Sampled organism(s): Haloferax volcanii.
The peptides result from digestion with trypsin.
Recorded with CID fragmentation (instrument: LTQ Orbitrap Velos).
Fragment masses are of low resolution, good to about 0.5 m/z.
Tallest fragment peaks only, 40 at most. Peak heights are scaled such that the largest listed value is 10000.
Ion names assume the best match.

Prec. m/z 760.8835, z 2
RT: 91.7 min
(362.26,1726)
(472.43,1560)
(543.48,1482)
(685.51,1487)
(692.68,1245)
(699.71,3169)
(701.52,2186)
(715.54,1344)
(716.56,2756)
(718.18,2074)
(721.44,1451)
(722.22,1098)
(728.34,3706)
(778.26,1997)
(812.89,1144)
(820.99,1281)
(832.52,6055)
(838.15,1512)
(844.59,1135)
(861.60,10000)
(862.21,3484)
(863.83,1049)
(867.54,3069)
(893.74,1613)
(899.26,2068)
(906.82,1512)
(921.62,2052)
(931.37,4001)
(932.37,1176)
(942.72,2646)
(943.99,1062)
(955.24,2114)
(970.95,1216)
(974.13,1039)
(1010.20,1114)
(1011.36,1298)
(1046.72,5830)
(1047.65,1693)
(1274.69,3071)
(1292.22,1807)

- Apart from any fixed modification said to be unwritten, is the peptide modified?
  None.

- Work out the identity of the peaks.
  362.26	b3+
472.43	y4+
543.48	y5+
715.54	y7+
844.59	y8+
921.62	b8+
931.37	y9+
932.37	y9+ isotope
1046.72	y10+
1047.65	y10+ isotope
1274.69	y12+

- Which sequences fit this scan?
  FVDIDSEDGAALIR, confident

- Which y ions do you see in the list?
  y4, y5, y7, y8, y9, y10 and y12.

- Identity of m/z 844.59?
  Assignment for m/z 844.59: y8+, i.e. the last 8 residues (EDGAALIR), charge 1+.

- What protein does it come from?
  DNA polymerase (polB, Q6H8Q6), residues 821 to 834 (not unique: other genes encoding it, 2).

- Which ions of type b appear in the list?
  b3 and b8.